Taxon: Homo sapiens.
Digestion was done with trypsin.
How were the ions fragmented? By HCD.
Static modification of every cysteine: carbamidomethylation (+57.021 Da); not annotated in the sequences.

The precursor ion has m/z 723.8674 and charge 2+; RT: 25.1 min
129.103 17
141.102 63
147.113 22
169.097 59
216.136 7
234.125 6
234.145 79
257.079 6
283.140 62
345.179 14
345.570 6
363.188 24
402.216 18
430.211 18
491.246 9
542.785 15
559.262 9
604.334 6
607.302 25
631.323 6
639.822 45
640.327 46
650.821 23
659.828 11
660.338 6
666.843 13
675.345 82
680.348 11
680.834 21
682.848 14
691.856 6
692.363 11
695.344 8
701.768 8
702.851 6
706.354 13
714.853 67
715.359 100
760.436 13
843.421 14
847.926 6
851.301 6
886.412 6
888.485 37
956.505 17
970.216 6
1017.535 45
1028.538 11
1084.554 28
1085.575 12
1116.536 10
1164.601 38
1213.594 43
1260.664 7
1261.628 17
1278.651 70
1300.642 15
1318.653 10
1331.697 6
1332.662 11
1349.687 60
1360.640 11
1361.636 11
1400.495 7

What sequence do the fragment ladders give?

With m/z 723.8674 and charge 2+, the precursor has a neutral mass of 1445.720 Da.

The y ions, taken from the C-terminus, build up from water plus a proton (19.018):
y1 147.113: +128.095 = K
y2 234.145: +87.032 = S
y3 363.188: +129.043 = E
y4 491.246: +128.058 = Q
y5 604.334: +113.088 = L/I
y6 760.436: +156.102 = R
y7 888.485: +128.049 = Q
y8 1017.535: +129.050 = E
y9 1164.601: +147.066 = F
y10 1278.651: +114.050 = N
y11 1349.687: +71.036 = A
The gap from the last y ion to the whole peptide (MH+) is 97.04, which corresponds to P

b ions: N-terminus first, starting mass one proton (1.007):
b2 169.097: +168.090 = a gap (could be A + P, in either order)
b3 283.140: +114.043 = N
b4 430.211: +147.071 = F
b5 559.262: +129.051 = E
b7 843.421: +284.159 = a gap (could be Q + R, in either order)
b8 956.505: +113.084 = L/I
b9 1084.554: +128.049 = Q
b10 1213.594: +129.040 = E
b11 1300.642: +87.048 = S
Step from the last b ion to MH+ less water: 128.07 = K

The matching sequence is PANFEQRLQESK, which has a calculated mass of 1445.726 Da. Note that the steps do not separate L from I.

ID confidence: 99%
Peaks accounted for:
* 129.103 = y1-H2O
* 141.102 = a2
* 147.113 = y1
* 169.097 = b2
* 216.136 = y2-H2O
* 234.145 = y2
* 283.140 = b3
* 345.179 = y3-H2O
* 363.188 = y3
* 402.216 = a4
* 430.211 = b4
* 491.246 = y4
* 542.785 = b9++
* 559.262 = b5
* 604.334 = y5
* 607.302 = b10++
* 631.323 = y10-NH3++
* 639.822 = y10++
* 640.327 = y10++ iso1
* 650.821 = b11++
* 666.843 = y11-NH3++
* 675.345 = y11++
* 714.853 = prec-H2O++
* 715.359 = prec-NH3++
* 760.436 = y6
* 843.421 = b7
* 888.485 = y7
* 956.505 = b8
* 1017.535 = y8
* 1084.554 = b9
* 1164.601 = y9
* 1213.594 = b10
* 1261.628 = y10-NH3
* 1278.651 = y10
* 1300.642 = b11
* 1331.697 = y11-H2O
* 1332.662 = y11-NH3
* 1349.687 = y11